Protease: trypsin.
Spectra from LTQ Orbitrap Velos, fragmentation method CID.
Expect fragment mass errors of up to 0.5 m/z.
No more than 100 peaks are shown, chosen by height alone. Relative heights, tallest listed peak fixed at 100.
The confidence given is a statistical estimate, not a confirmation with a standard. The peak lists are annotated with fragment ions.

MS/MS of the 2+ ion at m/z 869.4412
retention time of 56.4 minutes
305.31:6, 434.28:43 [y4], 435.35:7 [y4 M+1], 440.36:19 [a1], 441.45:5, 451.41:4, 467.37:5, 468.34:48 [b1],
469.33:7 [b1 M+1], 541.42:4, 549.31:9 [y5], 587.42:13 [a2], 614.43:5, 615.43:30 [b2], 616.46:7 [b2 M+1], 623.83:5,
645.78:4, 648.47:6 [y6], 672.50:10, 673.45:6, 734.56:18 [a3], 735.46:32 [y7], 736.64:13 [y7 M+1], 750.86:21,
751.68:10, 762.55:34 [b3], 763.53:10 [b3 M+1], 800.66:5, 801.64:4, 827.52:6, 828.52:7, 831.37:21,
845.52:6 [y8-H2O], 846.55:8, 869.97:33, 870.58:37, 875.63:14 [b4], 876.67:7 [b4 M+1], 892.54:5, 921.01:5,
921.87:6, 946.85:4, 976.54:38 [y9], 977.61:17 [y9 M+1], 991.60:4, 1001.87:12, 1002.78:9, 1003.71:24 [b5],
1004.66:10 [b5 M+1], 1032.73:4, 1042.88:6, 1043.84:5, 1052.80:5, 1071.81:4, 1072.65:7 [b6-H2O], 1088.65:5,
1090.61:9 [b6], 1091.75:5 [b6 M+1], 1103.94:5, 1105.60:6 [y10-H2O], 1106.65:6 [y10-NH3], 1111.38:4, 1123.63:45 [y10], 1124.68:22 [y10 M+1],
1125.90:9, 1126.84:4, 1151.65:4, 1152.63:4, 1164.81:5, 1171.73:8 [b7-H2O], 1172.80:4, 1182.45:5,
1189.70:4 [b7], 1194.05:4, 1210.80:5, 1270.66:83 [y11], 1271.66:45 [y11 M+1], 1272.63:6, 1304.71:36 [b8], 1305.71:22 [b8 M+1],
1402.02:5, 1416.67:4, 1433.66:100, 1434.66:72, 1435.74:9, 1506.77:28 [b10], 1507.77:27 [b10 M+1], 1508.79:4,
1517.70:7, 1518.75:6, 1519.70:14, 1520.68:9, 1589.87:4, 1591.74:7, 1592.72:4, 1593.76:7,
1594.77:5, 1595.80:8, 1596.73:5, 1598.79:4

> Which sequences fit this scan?
(+304.21)-YFFLQSVDSDGR - very high, 99%

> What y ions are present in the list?
y4, y5, y6, y7, y9, y10 and y11.

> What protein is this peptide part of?
Protein O-glucosyltransferase 3 (Poglut3, Q566E5, Rattus norvegicus), residues 49 to 60.